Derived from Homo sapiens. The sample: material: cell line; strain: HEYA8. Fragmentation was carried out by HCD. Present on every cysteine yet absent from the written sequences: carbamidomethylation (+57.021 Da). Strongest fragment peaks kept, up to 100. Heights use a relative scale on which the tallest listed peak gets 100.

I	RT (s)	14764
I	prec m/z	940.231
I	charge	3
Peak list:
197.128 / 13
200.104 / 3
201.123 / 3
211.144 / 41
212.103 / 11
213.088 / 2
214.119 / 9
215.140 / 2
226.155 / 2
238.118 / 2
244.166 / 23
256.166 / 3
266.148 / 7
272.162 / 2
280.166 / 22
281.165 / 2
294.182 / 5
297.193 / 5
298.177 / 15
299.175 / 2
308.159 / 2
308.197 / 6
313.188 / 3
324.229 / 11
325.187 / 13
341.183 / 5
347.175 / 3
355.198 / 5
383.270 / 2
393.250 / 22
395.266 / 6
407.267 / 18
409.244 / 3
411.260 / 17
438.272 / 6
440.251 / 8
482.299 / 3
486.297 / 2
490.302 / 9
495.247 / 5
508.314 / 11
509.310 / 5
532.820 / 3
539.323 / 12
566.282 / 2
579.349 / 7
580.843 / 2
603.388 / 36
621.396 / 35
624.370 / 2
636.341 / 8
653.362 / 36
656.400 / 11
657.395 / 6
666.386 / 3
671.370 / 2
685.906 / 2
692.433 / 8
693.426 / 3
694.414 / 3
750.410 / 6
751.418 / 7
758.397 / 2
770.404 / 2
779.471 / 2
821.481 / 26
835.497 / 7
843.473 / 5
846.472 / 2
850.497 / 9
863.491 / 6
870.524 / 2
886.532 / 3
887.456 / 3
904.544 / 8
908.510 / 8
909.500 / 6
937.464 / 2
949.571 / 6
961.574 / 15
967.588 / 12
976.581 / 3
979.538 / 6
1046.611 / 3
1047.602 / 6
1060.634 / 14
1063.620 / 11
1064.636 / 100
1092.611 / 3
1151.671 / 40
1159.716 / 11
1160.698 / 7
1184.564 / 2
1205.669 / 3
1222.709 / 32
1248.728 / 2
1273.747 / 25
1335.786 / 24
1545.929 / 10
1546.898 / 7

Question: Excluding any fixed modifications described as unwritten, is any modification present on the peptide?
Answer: No.

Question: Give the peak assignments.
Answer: 244.166 is y2+ +PK, 486.297 is y4+ +LE, 656.400 is y6+ +GL, 870.524 is y8+ +TL, 967.588 is y9+ +P, 1064.636 is y10+ +P, 532.820 is y10++, 1151.671 is y11+ +S, 1222.709 is y12+ +A, 1335.786 is y13+ +L, 1545.929 is y15+ +PI, 211.144 is b2+ +PI, 308.197 is b3+ +P, 407.267 is b4+ +V, 508.314 is b5+ +T, 621.396 is b6+ +I, 904.544 is b9+ +PSV, 961.574 is b10+ +G, 1060.634 is b11+ +V, 1159.716 is b12+ +V, 1273.747 is b13+ +N, 226.155 is y2-H2O+, 355.198 is y3-H2O+, 949.571 is y9-H2O+, 1046.611 is y10-H2O+, 1047.602 is y10-NH3+, 1205.669 is y12-NH3+, 821.481 is y16-H2O++, 490.302 is b5-H2O+, 603.388 is b6-H2O+, 886.532 is b9-H2O+, 197.128 is internal-PV, 201.123 is internal-VT, 212.103 is internal-NP, 214.119 is internal-VN, 215.140 is internal-TI, 256.166 is internal-VGV, 272.162 is internal-LAS, 280.166 is internal-PVT-H2O, 298.177 is internal-PVT, 313.188 is internal-VVN, 324.229 is internal-PIL, 325.187 is internal-NPI, 341.183 is internal-PSVG, 395.266 is internal-PILA, 409.244 is internal-PPTL, 411.260 is internal-IPVT, 438.272 is internal-NPIL, 440.251 is internal-PSVGV, 482.299 is internal-PILAS, 539.323 is internal-PSVGVV, 579.349 is internal-PILASP

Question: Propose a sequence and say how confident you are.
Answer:
1. PIPVTIPSVGVVNPILASPPTLGLLEPK (0.99)